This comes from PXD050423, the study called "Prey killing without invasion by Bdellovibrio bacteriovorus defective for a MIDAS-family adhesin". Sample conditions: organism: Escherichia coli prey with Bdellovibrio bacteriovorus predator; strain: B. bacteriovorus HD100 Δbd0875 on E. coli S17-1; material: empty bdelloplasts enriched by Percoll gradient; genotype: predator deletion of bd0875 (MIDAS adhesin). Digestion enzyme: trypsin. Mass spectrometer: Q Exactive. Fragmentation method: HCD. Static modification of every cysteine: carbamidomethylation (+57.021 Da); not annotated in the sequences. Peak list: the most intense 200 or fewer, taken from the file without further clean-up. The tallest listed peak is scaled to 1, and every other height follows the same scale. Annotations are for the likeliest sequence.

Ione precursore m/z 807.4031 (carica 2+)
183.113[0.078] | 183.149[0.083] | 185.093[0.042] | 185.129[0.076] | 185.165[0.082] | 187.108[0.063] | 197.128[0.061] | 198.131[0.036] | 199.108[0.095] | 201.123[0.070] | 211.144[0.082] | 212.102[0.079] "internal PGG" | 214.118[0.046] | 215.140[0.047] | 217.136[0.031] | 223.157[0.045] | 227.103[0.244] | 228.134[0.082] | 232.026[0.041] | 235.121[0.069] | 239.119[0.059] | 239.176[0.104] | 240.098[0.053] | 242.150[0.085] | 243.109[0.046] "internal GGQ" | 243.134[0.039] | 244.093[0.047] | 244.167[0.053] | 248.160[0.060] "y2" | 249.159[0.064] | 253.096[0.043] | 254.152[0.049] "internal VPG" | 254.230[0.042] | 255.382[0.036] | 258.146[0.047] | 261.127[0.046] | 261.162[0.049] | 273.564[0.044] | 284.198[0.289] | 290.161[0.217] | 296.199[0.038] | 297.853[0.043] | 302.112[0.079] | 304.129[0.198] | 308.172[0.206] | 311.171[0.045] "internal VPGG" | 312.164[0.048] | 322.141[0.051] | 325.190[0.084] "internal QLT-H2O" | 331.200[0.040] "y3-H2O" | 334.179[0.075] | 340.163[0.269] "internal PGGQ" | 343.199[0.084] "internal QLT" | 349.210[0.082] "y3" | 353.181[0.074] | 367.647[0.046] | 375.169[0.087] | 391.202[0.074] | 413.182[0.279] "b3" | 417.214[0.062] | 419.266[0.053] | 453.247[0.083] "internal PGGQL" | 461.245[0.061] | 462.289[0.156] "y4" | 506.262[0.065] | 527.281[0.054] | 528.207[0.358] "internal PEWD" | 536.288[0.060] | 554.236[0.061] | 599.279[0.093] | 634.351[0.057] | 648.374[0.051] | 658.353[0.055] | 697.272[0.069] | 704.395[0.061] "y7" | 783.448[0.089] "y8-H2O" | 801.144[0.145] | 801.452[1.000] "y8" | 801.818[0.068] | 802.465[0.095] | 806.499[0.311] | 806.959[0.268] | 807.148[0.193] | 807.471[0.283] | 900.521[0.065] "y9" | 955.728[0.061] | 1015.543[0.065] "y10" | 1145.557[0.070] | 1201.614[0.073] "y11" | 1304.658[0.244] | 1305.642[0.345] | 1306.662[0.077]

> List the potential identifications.
WPEWDVPGGQLTTK (confident, 99%)